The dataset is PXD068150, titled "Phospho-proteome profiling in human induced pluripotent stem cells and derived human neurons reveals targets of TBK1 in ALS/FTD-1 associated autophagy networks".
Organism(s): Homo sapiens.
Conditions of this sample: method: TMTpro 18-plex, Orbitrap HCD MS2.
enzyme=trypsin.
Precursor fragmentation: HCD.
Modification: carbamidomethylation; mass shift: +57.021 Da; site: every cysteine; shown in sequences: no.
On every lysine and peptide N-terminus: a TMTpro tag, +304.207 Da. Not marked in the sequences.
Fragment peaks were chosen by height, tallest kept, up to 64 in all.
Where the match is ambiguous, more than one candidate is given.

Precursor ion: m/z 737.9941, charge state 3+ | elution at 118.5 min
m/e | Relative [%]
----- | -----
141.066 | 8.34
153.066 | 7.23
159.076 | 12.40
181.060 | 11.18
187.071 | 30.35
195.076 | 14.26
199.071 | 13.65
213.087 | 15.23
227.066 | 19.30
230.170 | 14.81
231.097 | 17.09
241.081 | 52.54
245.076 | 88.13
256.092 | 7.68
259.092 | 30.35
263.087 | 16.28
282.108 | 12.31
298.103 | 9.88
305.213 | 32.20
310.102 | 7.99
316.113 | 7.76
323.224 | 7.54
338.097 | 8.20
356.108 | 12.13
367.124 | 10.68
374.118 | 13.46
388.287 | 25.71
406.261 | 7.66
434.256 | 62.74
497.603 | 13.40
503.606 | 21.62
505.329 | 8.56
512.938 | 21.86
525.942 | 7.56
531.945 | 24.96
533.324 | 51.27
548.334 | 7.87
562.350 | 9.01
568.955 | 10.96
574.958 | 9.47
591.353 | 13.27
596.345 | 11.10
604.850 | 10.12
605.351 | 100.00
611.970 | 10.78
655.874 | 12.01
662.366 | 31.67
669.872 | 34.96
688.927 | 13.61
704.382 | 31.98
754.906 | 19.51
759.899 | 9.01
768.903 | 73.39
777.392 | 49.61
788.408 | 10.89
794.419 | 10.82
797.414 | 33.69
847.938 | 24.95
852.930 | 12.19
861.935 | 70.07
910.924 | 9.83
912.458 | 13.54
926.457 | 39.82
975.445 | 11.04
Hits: {"EVEDKES(+79.97)EGEEED": "99%"}
Modifications: phosphorylation on S7; Error: +0.2 ppm; Backbone bonds with an ion: 8 of 12; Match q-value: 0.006; From protein: Zinc finger Ran-binding domain-containing protein 2 (ZRANB2, O95218); Residues: 147-159; Species: Homo sapiens; Cleavage: one end was not made by the enzyme
Matched peaks:
| m/z | ion |
|---|---|
| 263.087 | y2 +ED |
| 434.256 | b1 +E |
| 533.324 | b2 +V |
| 662.366 | b3 +E |
| 777.392 | b4 +D |
| 605.351 | b5^2+ +K |
| 669.872 | b6^2+ +E |
| 910.924 | b10^2+ |
| 975.445 | b11^2+ +E |
| 245.076 | y2-H2O |
| 374.118 | y3-H2O |
| 596.345 | b5-H2O^2+ |
| 704.382 | b7-H3PO4^2+ |
| 768.903 | b8-H3PO4^2+ |
| 797.414 | b9-H3PO4^2+ |
| 861.935 | b10-H3PO4^2+ |
| 926.457 | b11-H3PO4^2+ |
| 406.261 | a1 |
| 505.329 | a2 |
| 159.076 | internal-EG-CO |
| 187.071 | internal-EG |
| 231.097 | internal-EE-CO |
| 241.081 | internal-EE-H2O |
| 259.092 | internal-EE |
| 298.103 | internal-EGE-H2O |
| 316.113 | internal-EGE |
| 548.334 | internal-DK |
| 562.350 | internal-KE |
| 305.213 | intact tag |